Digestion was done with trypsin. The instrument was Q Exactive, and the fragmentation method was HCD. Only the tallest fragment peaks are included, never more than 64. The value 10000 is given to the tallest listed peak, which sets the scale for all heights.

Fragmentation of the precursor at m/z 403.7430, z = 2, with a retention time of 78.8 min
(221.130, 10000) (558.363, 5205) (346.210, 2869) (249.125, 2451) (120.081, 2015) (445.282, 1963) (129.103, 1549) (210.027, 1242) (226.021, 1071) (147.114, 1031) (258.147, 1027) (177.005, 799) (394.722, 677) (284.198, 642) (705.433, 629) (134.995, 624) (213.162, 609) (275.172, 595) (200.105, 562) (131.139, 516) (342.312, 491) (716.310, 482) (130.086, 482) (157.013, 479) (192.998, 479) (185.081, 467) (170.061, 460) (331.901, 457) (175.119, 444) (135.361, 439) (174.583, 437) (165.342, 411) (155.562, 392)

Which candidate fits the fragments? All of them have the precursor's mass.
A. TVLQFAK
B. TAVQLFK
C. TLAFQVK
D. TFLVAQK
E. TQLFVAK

D
Count the b and y ions that match: 2 for A, 2 for B, 2 for C, 7 for D and 2 for E.

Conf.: 99%
Interpreted peaks:
ion	m/z
immonium F	120.081
y1-H2O	129.103
y1-NH3	130.086
y1	147.114
internal-AQ	200.105
internal-LV	213.162
a2	221.130
b2	249.125
y2-NH3	258.147
y2	275.172
internal-LVA	284.198
y3	346.210
y4	445.282
y5	558.363
y6	705.433